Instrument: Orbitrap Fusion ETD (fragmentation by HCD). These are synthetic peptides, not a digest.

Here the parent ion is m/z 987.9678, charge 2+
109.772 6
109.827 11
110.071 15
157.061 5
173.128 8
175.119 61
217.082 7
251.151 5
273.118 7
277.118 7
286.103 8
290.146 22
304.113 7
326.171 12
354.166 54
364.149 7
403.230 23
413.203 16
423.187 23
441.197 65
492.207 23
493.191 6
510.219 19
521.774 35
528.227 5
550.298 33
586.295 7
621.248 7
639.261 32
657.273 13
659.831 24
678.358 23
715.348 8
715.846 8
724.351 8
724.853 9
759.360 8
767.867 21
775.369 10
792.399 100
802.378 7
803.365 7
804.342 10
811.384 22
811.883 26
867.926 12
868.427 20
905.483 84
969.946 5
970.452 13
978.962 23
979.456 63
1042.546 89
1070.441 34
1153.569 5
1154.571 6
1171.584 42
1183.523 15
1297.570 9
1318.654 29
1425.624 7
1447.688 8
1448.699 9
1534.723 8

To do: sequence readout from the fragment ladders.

For precursor m/z 987.9678 and charge 2+: neutral mass 1973.921 Da.

For the y series, read from the C-terminus and start from water plus a proton (19.018):
y1 175.119: +156.101 = R
y2 290.146: +115.027 = D
y3 403.230: +113.084 = L/I
y4 550.298: +147.068 = F
y5 678.358: +128.060 = Q
y6 792.399: +114.041 = N
y7 905.483: +113.084 = L/I
y8 1042.546: +137.063 = H
y9 1171.584: +129.038 = E
y10 1318.654: +147.070 = F
y11 1447.688: +129.034 = E
y12 1534.723: +87.035 = S
Step from the final y ion to the whole peptide (MH+): 440.21 = a stretch that the mass alone does not identify

b series | from N-terminus | start H+ (1.007):
b(n) 354.166: +353.159 = a stretch that the mass alone does not identify
b(n) 441.197: +87.031 = S
b(n) 528.227: +87.030 = S
b(n) 657.273: +129.046 = E
b(n) 804.342: +147.069 = F
b(n) 1070.441: +266.099 = a gap that could be E + H
b(n) 1183.523: +113.082 = L/I
b(n) 1297.570: +114.047 = N
b(n) 1425.624: +128.054 = Q

What the steps support is <gap 353.159>SSEFEHLNQFLDR; they leave the rest open. L = Leu or Ile.

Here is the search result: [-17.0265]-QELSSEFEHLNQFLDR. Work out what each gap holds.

Gap 353.159 -> [-17.0265]-QEL (353.159)
Whole peptide: calculated 1973.912 Da, measured 1973.921.

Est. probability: 0.99
Fragment ions: 175.119 y1+, 290.146 y2+, 403.230 y3+, 550.298 y4+, 678.358 y5+, 792.399 y6+, 905.483 y7+, 1042.546 y8+, 521.774 y8++, 1171.584 y9+, 586.295 y9++, 1318.654 y10+, 659.831 y10++, 1447.688 y11+, 724.351 y11++, 1534.723 y12+, 767.867 y12++, 811.384 y13++, 867.926 y14++, 354.166 b3+, 441.197 b4+, 528.227 b5+, 657.273 b6+, 804.342 b7+, 1070.441 b9+, 1183.523 b10+, 1297.570 b11+, 1425.624 b12+, 273.118 y2-NH3+, 775.369 y6-NH3+, 1153.569 y9-H2O+, 715.348 y11-H2O++, 759.360 y12-NH3++, 802.378 y13-H2O++, 423.187 b4-H2O+, 510.219 b5-H2O+, 639.261 b6-H2O+, 326.171 a3+, 413.203 a4+, 978.962 prec-H2O++, 979.456 prec-NH3++, 217.082 internal SE, 251.151 internal HL, 277.118 internal EF, 286.103 internal SSE-H2O, 304.113 internal SSE, 364.149 internal SEF, 493.191 internal SEFE, 110.071 imm. H, 715.846 y11-H2O++ M+1, 724.853 y11++ M+1, 811.883 y13++ M+1, 868.427 y14++ M+1, 1154.571 y9-H2O+ M+1, 1448.699 y11+ M+1